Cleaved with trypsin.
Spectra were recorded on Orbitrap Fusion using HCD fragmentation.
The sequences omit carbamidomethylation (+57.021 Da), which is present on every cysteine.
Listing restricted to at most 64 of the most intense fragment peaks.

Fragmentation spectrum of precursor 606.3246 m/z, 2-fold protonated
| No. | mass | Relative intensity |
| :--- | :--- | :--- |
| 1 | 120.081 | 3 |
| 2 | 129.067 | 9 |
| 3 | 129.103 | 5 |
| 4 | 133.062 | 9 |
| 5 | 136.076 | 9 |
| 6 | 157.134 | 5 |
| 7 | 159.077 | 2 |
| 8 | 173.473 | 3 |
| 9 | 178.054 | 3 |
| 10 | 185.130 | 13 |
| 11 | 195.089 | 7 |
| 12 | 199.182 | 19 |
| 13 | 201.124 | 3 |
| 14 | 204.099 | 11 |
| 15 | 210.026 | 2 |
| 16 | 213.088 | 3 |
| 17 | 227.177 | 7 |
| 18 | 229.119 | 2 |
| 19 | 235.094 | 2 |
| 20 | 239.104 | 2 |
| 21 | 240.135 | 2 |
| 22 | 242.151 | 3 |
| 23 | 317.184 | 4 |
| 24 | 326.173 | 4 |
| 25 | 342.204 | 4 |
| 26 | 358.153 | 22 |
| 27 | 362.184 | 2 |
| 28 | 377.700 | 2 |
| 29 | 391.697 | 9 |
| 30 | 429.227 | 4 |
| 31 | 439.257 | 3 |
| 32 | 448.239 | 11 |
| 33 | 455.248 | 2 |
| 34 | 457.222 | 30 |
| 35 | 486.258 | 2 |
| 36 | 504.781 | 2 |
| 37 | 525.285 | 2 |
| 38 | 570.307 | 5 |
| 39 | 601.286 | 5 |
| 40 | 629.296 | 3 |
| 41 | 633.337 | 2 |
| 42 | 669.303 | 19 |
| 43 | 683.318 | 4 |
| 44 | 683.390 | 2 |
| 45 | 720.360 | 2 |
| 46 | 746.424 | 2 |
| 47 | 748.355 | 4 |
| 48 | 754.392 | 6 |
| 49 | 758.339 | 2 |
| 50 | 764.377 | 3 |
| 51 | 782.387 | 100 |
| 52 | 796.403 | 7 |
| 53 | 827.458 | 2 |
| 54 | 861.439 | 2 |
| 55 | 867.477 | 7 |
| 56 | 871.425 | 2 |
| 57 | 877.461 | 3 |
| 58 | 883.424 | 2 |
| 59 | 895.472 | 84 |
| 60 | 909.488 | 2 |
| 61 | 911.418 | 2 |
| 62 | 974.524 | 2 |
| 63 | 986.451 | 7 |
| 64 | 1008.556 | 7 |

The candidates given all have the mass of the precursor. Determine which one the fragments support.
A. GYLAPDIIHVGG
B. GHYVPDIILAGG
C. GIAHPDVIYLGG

Best fit: B
b and y ion matches: 1 for A, 13 for B and 2 for C.

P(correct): 99%
Peak annotations: [(129.067, "AG internal"), (133.062, "y2"), (136.076, "imm(Y)"), (157.134, "LA-CO internal"), (185.130, "LA internal"), (195.089, "b2"), (199.182, "II-CO internal"), (201.124, "DI-CO internal"), (204.099, "y3"), (213.088, "PD internal"), (227.177, "II internal"), (229.119, "DI internal"), (242.151, "LAG internal"), (317.184, "y4"), (326.173, "PDI internal"), (342.204, "DII internal"), (358.153, "b3"), (391.697, "b7++"), (429.227, "a4"), (439.257, "PDII internal"), (448.239, "b8++"), (457.222, "b4"), (504.781, "b9++"), (669.303, "b6"), (754.392, "a7"), (764.377, "b7-H2O"), (782.387, "b7"), (867.477, "a8"), (877.461, "b8-H2O"), (895.472, "b8"), (1008.556, "b9")]